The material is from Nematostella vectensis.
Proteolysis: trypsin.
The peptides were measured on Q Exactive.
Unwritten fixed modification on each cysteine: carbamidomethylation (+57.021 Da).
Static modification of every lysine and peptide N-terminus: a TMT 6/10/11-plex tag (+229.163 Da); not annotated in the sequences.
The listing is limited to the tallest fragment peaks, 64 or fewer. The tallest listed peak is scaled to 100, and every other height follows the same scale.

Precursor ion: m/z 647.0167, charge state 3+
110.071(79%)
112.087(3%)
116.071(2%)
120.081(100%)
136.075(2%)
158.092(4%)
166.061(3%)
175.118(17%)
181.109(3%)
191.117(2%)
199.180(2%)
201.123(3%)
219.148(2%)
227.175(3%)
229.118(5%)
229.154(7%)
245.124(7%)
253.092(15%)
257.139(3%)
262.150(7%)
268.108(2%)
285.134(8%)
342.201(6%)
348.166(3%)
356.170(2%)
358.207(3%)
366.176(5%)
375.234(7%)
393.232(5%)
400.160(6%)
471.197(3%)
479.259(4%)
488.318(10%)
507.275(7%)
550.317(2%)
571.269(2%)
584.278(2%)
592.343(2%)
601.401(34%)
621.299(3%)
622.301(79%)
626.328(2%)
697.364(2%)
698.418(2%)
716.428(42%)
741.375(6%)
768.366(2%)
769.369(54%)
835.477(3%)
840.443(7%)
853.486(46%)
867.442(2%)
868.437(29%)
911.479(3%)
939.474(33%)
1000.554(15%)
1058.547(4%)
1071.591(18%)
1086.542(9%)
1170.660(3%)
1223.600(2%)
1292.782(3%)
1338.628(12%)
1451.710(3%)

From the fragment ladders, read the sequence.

The precursor at m/z 647.0167 with charge 3+ has a neutral mass of 1938.028 Da.

y fragments, read from the C-terminus, starting with one water and one proton (19.018):
y1 175.118: +156.100 = R
y2 262.150: +87.032 = S
y3 375.234: +113.084 = L/I
y4 488.318: +113.084 = L/I
y5 601.401: +113.083 = L/I
y6 716.428: +115.027 = D
y7 853.486: +137.058 = H
y8 1000.554: +147.068 = F
y9 1071.591: +71.037 = A
y10 1170.660: +99.069 = V
Remaining mass between the last y ion and MH+: 768.38 = an open gap

b ladder as read from the N-terminus, with a proton (1.007) as the base:
b1 393.232: +392.225 = Y with the terminal +229.16
b2 507.275: +114.043 = N
b3 622.301: +115.026 = D
b4 769.369: +147.068 = F
b5 868.437: +99.068 = V
b6 939.474: +71.037 = A
b7 1086.542: +147.068 = F
b8 1223.600: +137.058 = H
b9 1338.628: +115.028 = D
b10 1451.710: +113.082 = L/I

The matching sequence is YNDFVAFHDLLISR, which has a calculated mass of 1938.020 Da. The masses do not tell L from I, so that choice is not read from the ladders.

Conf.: 0.99
Peak labels: 110.07 Imm-H, 112.09 Imm-R-17, 120.08 Imm-F, 136.08 Imm-Y, 158.09 y1-17, 175.12 y1, 199.18 LL-28 internal, 201.12 IS internal, 227.18 LL internal, 229.12 DL internal, 245.12 y2-17, 253.09 HD internal, 257.14 FH-28 internal, 262.15 y2, 285.13 FH internal, 342.20 DLL internal, 356.17 AFH internal, 358.21 y3-17, 366.18 HDL internal, 375.23 y3, 393.23 b1, 400.16 FHD internal, 471.20 AFHD internal, 479.26 HDLL internal, 488.32 y4, 507.28 b2, 601.40 y5, 622.30 b3, 698.42 y6-18, 716.43 y6, 741.38 a4, 769.37 b4, 835.48 y7-18, 840.44 a5, 853.49 y7, 868.44 b5, 911.48 a6, 939.47 b6, 1000.55 y8, 1058.55 a7, 1071.59 y9, 1086.54 b7, 1170.66 y10, 1223.60 b8, 1338.63 b9, 1451.71 b10